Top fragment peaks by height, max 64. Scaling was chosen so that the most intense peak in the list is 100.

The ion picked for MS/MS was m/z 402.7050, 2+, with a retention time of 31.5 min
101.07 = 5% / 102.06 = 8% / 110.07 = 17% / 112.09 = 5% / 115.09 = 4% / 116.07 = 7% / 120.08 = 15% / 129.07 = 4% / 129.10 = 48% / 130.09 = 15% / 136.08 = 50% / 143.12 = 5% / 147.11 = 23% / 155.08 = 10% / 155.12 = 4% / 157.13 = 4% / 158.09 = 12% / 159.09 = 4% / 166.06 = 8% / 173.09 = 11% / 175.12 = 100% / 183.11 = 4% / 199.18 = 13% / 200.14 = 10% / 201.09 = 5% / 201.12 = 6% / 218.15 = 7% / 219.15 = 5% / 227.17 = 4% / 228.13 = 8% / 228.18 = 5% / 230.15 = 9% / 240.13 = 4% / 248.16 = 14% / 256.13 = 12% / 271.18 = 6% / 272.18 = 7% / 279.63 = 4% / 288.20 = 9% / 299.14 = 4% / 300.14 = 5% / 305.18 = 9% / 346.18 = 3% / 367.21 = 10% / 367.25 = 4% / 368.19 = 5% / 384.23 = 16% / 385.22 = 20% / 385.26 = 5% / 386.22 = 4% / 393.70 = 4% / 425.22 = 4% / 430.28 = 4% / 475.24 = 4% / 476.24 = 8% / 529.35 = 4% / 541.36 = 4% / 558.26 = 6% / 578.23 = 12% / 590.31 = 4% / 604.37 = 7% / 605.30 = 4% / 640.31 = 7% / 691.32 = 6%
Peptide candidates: {"QAGEMIR": "60%", "something else": "40%"}
Precursor neutral mass: 803.395 Da
Explained peaks: 175.12 is y1 | 288.20 is y2 | 605.30 is y5 | 158.09 is y1-NH3 | 271.18 is y2-NH3 | 101.07 is a1 | 393.70 is precursor-H2O++ | 102.06 is imm(E) | 112.09 is imm(R-NH3)

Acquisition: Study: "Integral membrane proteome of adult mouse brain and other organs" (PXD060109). Source species: Mus musculus. Proteins were cut into peptides with trypsin.